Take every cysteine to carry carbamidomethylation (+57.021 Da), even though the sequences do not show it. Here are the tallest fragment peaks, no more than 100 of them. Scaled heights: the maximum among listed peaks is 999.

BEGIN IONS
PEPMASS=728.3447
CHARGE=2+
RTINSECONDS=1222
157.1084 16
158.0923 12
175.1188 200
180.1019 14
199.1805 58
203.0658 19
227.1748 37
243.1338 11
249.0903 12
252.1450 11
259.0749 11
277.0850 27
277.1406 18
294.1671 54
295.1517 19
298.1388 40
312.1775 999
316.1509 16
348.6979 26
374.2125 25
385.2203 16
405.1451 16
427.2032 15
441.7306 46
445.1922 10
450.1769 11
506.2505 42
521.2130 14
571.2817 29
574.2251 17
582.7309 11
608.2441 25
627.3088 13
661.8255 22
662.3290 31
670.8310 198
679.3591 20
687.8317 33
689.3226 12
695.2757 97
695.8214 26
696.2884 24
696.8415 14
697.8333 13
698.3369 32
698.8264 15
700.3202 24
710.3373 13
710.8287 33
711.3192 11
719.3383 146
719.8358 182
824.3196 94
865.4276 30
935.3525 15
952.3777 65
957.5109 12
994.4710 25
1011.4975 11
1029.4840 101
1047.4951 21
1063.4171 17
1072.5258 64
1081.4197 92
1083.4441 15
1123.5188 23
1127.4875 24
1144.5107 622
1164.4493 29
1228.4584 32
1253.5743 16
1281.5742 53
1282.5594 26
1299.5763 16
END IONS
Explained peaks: 175.1188 y1 | 312.1775 y2 | 427.2032 y3 | 441.7306 y7(2+) | 1011.4975 y8 | 506.2505 y8(2+) | 627.3088 y10(2+) | 670.8310 y11(2+) | 203.0658 b2 | 316.1509 b3 | 445.1922 b4 | 1029.4840 b9 | 1144.5107 b10 | 1281.5742 b11 | 157.1084 y1-H2O | 158.0923 y1-NH3 | 294.1671 y2-H2O | 295.1517 y2-NH3 | 679.3591 y5-NH3 | 865.4276 y7-NH3 | 994.4710 y8-NH3 | 1123.5188 y9-NH3 | 661.8255 y11-H2O(2+) | 298.1388 b3-H2O | 1127.4875 b10-NH3 | 1253.5743 a11 | 719.3383 prec-H2O(2+) | 719.8358 prec-NH3(2+) | 243.1338 internal LE | 385.2203 internal LRD | 662.3290 y11-H2O(2+) iso1
Candidate sequences:
#1 DSLEEGELRDHR, probability 0.99
Elemental formula: C58H94N20O24
Theoretical neutral mass: 1454.6750 Da
Bond coverage: 8 of 11
Precursor neutral mass: 1454.675 Da

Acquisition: Sample conditions: run type: standard. Which fragmentation method? HCD. Sample: chemically synthesised peptides.